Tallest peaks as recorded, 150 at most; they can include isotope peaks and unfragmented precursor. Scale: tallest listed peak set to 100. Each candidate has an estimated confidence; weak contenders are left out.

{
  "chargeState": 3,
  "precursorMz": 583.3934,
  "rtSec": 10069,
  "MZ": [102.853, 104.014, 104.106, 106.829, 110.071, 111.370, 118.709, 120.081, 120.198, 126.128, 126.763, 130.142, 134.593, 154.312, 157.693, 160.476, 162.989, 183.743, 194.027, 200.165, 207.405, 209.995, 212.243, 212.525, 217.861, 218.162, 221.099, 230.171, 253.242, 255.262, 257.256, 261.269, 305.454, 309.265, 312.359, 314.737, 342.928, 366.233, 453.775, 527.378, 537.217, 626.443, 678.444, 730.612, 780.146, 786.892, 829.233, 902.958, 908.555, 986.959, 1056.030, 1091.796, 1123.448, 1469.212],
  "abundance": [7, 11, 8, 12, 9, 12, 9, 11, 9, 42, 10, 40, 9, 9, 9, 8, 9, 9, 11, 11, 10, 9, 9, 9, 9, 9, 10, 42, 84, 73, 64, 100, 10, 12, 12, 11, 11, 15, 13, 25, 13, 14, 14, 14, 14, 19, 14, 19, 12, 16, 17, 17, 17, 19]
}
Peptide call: [TMT6plex]-ALLVFLEK[TMT6plex]K[TMT6plex] 85%
Modifications: a TMT 6/10/11-plex tag on the N-terminus, a TMT 6/10/11-plex tag on K8 and a TMT 6/10/11-plex tag on K9; Chemical formula: C76[13C]12H149N14[15N]3O18; Bonds covered: 2 of 8; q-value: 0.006; Protein match: Phenylalanyl-tRNA synthetase beta chain (MGAL_10B005185, A0A8B6HDM8); Residues: 73-81; Organism: Mytilus galloprovincialis; Residues the ladder does not order: A1-L3, F5-K9
Assignments: 126.13 is reporter, 230.17 is whole tag, 130.14 is reporter, 527.38 is b3, 626.44 is b4, 678.44 is b8-NH3++, 120.08 is imm. F

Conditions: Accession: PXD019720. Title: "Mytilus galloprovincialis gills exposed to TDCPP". Taxonomy: Mytilus galloprovincialis. Experimental condition: run type: fraction series; material: gills; mixed conditions: control, solvent control (acetone) and TDCPP 10 µg/L at 7 and 28 days; extract: high pH reversed-phase peptide fraction; fraction: fraction 8. The digest was prepared with trypsin. Spectrometer: LTQ Orbitrap Elite.